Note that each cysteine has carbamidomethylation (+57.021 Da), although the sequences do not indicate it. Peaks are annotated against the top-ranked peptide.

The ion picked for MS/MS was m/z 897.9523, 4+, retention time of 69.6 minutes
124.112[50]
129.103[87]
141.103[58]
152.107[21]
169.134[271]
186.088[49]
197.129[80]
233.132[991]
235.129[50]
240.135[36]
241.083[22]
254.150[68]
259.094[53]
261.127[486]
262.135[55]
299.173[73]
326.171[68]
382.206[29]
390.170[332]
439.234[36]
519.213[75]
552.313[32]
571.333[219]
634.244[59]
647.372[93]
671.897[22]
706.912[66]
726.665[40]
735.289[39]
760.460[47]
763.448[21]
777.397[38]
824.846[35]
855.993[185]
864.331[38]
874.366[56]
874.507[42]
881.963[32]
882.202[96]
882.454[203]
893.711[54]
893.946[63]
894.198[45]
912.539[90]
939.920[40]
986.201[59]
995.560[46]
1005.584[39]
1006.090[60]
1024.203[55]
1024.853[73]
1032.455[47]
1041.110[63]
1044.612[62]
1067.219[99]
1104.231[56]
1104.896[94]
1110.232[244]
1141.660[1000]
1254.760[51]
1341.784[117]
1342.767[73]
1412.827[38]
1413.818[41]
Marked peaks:
647.372: y6
760.460: y7
874.507: y8
1044.612: y10
1141.660: y11
571.333: y11^2+
1254.760: y12
1341.784: y13
1412.827: y14
706.912: y14^2+
763.448: y15^2+
855.993: y17^2+
912.539: y18^2+
1005.584: y20^2+
1041.110: y21^2+
1024.203: y29^3+
1067.219: y30^3+
1110.232: y31^3+
261.127: b2
390.170: b3
519.213: b4
634.244: b5
735.289: b6
864.331: b7
939.920: b16^2+
1032.455: b18^2+
129.103: y1-H2O
197.129: b2-CH4SO
326.171: b3-CH4SO
824.846: b14-H2O^2+
874.366: b15-H2O^2+
233.132: a2
893.711: p-NH3^4+
186.088: internal GQ
241.083: internal EE-H2O
259.094: internal EE
299.173: internal LGQ
552.313: internal PGLNLG
1006.090: y20^2+ isotope
1413.818: y14 isotope
Candidates:
1. M(+15.99)IEEDTEEEEEKASVLGQLASLPGLNLGSLKDK (99%)
Calculated mass: 3587.7764 Da
Intensity explained: 77%
Protein: Complexin-3 (CPLX3, Q8WVH0)
Species: Homo sapiens
Order not fixed by the main ion series: M1-I2, E8-K12, S14-V15, G17-Q18, G24-L25, G28-K33

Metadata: Source organism: Homo sapiens. The protease used was trypsin. MS2 fragmentation method: HCD.